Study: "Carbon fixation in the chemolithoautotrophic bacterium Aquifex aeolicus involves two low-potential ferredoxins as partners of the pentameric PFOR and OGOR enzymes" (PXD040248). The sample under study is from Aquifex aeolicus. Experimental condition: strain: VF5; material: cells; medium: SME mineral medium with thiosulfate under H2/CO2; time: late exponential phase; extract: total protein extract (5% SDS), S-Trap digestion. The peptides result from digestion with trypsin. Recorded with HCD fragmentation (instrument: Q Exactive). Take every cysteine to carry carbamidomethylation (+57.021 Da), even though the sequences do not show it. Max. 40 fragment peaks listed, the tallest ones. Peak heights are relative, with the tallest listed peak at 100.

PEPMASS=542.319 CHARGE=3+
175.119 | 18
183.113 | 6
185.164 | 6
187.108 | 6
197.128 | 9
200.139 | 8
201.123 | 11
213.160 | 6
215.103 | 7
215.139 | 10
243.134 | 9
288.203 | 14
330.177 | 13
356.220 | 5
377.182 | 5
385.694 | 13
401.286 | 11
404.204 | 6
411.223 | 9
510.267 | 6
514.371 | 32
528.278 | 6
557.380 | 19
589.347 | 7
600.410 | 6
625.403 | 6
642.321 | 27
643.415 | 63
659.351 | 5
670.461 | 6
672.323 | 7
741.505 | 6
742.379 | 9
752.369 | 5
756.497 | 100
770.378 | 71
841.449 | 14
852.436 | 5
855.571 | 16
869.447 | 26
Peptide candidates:
1. EREINQVIEILLR [0.99]
Modifications: none
Monoisotopic mass: 1623.9308 Da
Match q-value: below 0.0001
Protein match: Chaperone protein ClpB (clpB, O67588)
Organism: Aquifex aeolicus
Observed mass: 1623.935 Da
Stretches of unproven order: E1-I4
Explained peaks: 175.119 (y1 +R), 288.203 (y2 +L), 401.286 (y3 +L), 514.371 (y4 +I), 643.415 (y5 +E), 756.497 (y6 +I), 855.571 (y7 +V), 528.278 (b4), 642.321 (b5 +N), 770.378 (b6 +Q), 385.694 (b6(2+)), 869.447 (b7 +V), 625.403 (y5-H2O), 510.267 (b4-H2O), 752.369 (b6-H2O), 377.182 (b6-NH3(2+)), 841.449 (a7), 185.164 (internal-VI-CO), 213.160 (internal-VI), 215.139 (internal-EI-CO), 243.134 (internal-EI), 356.220 (internal-IEI)